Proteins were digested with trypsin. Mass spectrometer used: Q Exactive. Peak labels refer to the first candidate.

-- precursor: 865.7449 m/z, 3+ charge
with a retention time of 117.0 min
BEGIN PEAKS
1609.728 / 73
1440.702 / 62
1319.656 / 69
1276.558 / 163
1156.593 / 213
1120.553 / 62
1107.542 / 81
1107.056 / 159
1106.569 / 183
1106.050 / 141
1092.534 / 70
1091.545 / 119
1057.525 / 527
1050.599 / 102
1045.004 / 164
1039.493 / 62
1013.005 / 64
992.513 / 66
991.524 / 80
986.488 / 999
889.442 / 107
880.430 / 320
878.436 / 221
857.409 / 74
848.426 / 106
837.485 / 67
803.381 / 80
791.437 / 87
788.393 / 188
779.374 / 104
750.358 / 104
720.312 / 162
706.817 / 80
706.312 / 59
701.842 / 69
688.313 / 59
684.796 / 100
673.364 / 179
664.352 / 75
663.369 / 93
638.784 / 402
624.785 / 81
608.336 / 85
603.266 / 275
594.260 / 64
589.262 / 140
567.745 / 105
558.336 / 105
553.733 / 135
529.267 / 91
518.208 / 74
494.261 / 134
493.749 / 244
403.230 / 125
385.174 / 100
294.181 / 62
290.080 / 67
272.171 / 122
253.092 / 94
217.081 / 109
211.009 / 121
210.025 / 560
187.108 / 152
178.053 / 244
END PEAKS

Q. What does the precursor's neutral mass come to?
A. It is 2594.213 Da, since (m/z − 1.00728) × 3 gives that value.

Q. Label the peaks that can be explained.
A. 558.336: y5, 673.364: y6, 788.393: y7, 889.442: y8, 986.488: y9, 493.749: y9++, 1057.525: y10, 529.267: y10++, 1156.593: y11, 1319.656: y12, 253.092: b2, 518.208: b9++, 567.745: b10++, 603.266: b11++, 1276.558: b12, 638.784: b12++, 720.312: b13++, 1609.728: b15, 594.260: b11-H2O++, 217.081: int(TN(+0.98)), 385.174: int(APTN(+0.98))

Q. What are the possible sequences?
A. DHYKDFGGDVAAYVAPTN(+0.98)DLNGVR, probability 98%